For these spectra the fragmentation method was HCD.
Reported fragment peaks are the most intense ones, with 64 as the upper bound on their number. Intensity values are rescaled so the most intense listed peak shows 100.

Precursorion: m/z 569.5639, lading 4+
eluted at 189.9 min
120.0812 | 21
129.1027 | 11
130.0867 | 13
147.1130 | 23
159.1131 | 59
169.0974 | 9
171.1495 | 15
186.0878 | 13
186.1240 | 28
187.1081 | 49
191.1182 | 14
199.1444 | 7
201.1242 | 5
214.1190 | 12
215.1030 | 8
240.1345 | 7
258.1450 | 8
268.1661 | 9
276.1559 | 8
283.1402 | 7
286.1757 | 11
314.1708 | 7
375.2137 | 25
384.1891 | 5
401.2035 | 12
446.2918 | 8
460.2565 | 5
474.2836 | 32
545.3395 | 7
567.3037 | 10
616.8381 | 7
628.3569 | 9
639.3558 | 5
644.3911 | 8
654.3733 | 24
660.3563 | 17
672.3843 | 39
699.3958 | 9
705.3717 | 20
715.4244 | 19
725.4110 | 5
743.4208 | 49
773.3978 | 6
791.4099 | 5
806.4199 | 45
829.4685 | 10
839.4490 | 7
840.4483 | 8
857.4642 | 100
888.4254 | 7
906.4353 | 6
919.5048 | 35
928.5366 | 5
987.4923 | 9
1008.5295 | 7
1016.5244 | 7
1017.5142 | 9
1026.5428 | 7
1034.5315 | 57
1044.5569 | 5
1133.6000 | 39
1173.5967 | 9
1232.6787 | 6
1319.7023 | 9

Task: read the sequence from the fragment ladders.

From precursor m/z 569.5639 and charge 4+, the neutral mass comes to 2274.226 Da.

y ladder, starting at 19.018 for water plus a proton, read from the C-terminus:
y1 147.1130: +128.0952 = K
y2 276.1559: +129.0429 = E
y4 545.3395: +269.1836 = possibly L/I + R (order not shown)
y5 705.3717: +160.0322 = C(+57.02)
y6 806.4199: +101.0482 = T
y7 919.5048: +113.0849 = L/I
y8 1034.5315: +115.0267 = D
y9 1133.6000: +99.0685 = V
y10 1232.6787: +99.0787 = V
y11 1319.7023: +87.0236 = S
The gap from the last y ion to the whole peptide (MH+) is 955.53, which corresponds to an unresolved gap

b series read N-terminus first; origin at a proton (1.007):
b(n) 375.2137: +374.2064 = an unresolved gap
b(n) 474.2836: +99.0699 = V
b(n) 672.3843: +198.1007 = possibly P + T (order not shown)
b(n) 743.4208: +71.0365 = A
b(n) 857.4642: +114.0434 = N

b 857.4642 plus y 1319.7023 differs from the neutral mass plus two protons by 99.07 = V

Result: [374.2064]V[198.1007]ANVSVVDLTC[+57.0215][269.1836]EK, incomplete where a mass is shown. Leu and Ile weigh the same, so both are written L.

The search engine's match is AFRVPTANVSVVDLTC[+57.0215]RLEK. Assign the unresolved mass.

The gap of 374.2064 is AFR, calculated 374.207.
The gap of 198.1007 is PT, calculated 198.100.
The gap of 269.1836 is RL, calculated 269.185.
Calculated mass 2274.215 Da; observed 2274.226 Da.

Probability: 99%
Ion assignments: 147.1130 [y1] | 276.1559 [y2] | 545.3395 [y4] | 705.3717 [y5] | 806.4199 [y6] | 919.5048 [y7] | 460.2565 [y7^2+] | 1034.5315 [y8] | 1133.6000 [y9] | 567.3037 [y9^2+] | 1232.6787 [y10] | 616.8381 [y10^2+] | 1319.7023 [y11] | 660.3563 [y11^2+] | 375.2137 [b3] | 474.2836 [b4] | 672.3843 [b6] | 743.4208 [b7] | 857.4642 [b8] | 129.1027 [y1-H2O] | 130.0867 [y1-NH3] | 258.1450 [y2-H2O] | 1016.5244 [y8-H2O] | 1017.5142 [y8-NH3] | 654.3733 [b6-H2O] | 725.4110 [b7-H2O] | 839.4490 [b8-H2O] | 1026.5428 [b10-NH3] | 191.1182 [a2] | 446.2918 [a4] | 644.3911 [a6] | 715.4244 [a7] | 829.4685 [a8] | 159.1131 [internal-VS-CO] | 169.0974 [internal-VS-H2O] | 171.1495 [internal-VV-CO] | 186.0878 [internal-AN] | 186.1240 [internal-NV-CO] | 187.1081 [internal-VS] | 199.1444 [internal-VV] | 214.1190 [internal-NV] | 215.1030 [internal-VD] | 268.1661 [internal-VSV-H2O] | 286.1757 [internal-VSV] | 314.1708 [internal-VVD] | 384.1891 [internal-PTAN] | 401.2035 [internal-SVVD] | 120.0812 [imm. F]